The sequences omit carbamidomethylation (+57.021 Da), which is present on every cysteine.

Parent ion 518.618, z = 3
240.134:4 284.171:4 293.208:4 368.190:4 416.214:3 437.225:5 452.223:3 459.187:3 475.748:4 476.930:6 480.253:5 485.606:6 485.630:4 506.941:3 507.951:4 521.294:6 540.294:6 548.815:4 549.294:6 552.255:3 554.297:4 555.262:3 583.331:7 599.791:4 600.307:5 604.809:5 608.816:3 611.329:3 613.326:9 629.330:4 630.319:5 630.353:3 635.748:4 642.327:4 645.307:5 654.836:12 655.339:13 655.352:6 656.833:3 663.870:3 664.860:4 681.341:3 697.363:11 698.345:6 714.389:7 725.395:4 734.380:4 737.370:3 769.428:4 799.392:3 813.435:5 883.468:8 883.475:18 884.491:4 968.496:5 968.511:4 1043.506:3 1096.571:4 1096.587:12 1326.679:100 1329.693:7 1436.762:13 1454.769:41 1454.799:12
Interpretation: VKTEGGVGKDWLHK
Estimated probability: 99%
PTMs: none; Elemental formula: C70H112N20O20; Theoretical neutral mass: 1552.8362 Da; Share of listed intensity explained: 53%; Precursor neutral mass: 1552.832 Da; Residues the ladder does not order: G5-V7, G8-D10, W11-L12, H13-K14
Matched peaks:
- y12, 1326.679
- y13, 1454.769
- y7, 883.475
- y12-H2O 2+ 13C, 655.339
- y13-H2O, 1436.762
- y12-H2O 2+, 654.836
- y10, 1096.587
- y11 2+, 613.326
- y4, 583.331
- int. WLH, 437.225
- y11-NH3 2+, 604.809
- y2, 284.171
- b6-H2O, 554.297
- int. DWLH, 552.255
- y5-NH3, 681.341
- int. KTEG, 416.214

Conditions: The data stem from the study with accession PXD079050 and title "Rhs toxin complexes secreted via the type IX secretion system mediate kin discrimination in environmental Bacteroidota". Sampled organism(s): Chryseobacterium nematophagum. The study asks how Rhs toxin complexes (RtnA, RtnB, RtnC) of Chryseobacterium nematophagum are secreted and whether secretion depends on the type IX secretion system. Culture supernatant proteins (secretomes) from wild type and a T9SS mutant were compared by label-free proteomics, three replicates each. Sample details: material: culture supernatant (secreted proteins); genotype: wild type; time: overnight culture; extract: TCA precipitation. Cleaved with trypsin. MS/MS acquired on timsTOF HT.